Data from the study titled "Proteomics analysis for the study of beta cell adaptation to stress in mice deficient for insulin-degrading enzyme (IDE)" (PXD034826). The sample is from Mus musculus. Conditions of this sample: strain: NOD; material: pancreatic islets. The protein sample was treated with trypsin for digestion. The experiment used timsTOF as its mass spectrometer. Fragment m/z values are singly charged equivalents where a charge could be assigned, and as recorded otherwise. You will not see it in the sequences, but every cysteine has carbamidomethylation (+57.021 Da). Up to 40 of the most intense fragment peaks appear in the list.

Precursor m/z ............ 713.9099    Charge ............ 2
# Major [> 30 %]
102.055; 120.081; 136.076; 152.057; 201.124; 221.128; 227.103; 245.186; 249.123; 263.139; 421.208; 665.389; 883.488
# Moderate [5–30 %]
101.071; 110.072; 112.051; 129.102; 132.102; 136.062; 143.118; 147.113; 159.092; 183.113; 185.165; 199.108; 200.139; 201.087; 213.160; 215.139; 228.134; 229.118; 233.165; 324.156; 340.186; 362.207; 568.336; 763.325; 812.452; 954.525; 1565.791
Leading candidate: QVLLSAAEAAEVIL (confidence 80%); something else (confidence 20%)
Assigned peaks: 101.071 [a1]; 102.055 [imm. E]; 132.102 [y1]; 200.139 [a2]; 228.134 [b2]; 245.186 [y2]; 812.452 [b8]; 883.488 [b9]; 954.525 [b10]